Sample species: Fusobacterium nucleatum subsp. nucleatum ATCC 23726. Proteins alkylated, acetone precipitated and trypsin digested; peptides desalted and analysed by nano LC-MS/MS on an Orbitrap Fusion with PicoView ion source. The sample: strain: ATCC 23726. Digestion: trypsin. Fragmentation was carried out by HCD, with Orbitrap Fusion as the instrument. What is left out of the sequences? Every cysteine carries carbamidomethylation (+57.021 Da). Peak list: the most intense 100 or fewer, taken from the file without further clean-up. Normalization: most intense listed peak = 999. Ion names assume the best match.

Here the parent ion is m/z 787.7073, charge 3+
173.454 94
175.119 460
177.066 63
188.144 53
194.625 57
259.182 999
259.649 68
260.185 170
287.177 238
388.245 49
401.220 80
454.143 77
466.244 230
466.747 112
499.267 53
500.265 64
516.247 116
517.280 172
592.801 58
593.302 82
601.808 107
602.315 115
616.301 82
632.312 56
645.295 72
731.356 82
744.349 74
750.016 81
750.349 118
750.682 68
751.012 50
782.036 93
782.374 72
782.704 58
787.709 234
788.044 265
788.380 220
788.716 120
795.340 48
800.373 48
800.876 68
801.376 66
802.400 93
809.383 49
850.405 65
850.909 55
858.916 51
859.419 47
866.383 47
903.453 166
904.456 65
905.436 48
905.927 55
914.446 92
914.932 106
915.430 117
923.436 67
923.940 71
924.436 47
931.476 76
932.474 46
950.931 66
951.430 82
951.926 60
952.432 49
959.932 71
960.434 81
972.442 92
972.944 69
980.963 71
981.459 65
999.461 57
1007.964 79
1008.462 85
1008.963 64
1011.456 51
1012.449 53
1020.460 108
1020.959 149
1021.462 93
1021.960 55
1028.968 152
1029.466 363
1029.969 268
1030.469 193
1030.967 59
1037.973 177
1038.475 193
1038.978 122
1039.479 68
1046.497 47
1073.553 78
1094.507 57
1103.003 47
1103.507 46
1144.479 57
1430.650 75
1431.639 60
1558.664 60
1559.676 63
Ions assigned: 175.119 (y1 +R); 388.245 (y3 +GR); 194.625 (y3++); 517.280 (y4 +E); 632.312 (y5 +D); 931.476 (y7 +WL); 466.244 (y7++); 1046.497 (y8 +D); 601.808 (y9++ +R); 809.383 (y12++ +NWD); 858.916 (y13++ +V); 923.436 (y14++ +E); 980.963 (y15++ +D); 1037.973 (y16++ +N); 287.177 (b2 +[+26.0157]-LF); 401.220 (b3 +N); 516.247 (b4 +D); 645.295 (b5 +E); 744.349 (b6 +V); 1430.650 (b11); 499.267 (y4-H2O); 500.265 (y4-NH3); 914.446 (y7-NH3); 1029.466 (y8-NH3); 592.801 (y9-H2O++); 593.302 (y9-NH3++); 800.373 (y12-H2O++); 800.876 (y12-NH3++); 850.405 (y13-NH3++); 914.932 (y14-NH3++); 972.442 (y15-NH3++); 1028.968 (y16-H2O++); 1103.003 (y17-NH3++); 259.182 (a2); 782.036 (precursor-NH3+++); 787.709 (precursor+++); 260.185 (a2 isotope); 466.747 (y7++ isotope); 602.315 (y9++ isotope); 782.374 (precursor-NH3+++ isotope); 782.704 (precursor-NH3+++ 2nd isotope); 788.044 (precursor+++ isotope); 788.380 (precursor+++ 2nd isotope); 788.716 (precursor+++ 3rd isotope); 801.376 (y12-NH3++ isotope); 850.909 (y13-NH3++ isotope); 859.419 (y13++ isotope); 915.430 (y14-NH3++ isotope); 923.940 (y14++ isotope); 924.436 (y14++ 2nd isotope); 932.474 (y7 isotope); 972.944 (y15-NH3++ isotope); 981.459 (y15++ isotope); 1030.469 (y8-NH3 isotope); 1038.475 (y16++ isotope); 1038.978 (y16++ 2nd isotope); 1039.479 (y16++ 3rd isotope); 1103.507 (y17-NH3++ isotope)
Best hit: [+26.0157]-LFNDEVNWDRDWLDEGRR, probable, 90%
Mods: an acetaldehyde adduct on the N-terminus; Monoisotopic mass: 2360.0934 Da; Error: +2.8 ppm; Matched intensity: 69%; Taxon: Fusobacterium nucleatum; Order not fixed by the main ion series: L1-F2, N7-D9, W12-L13, G16-R17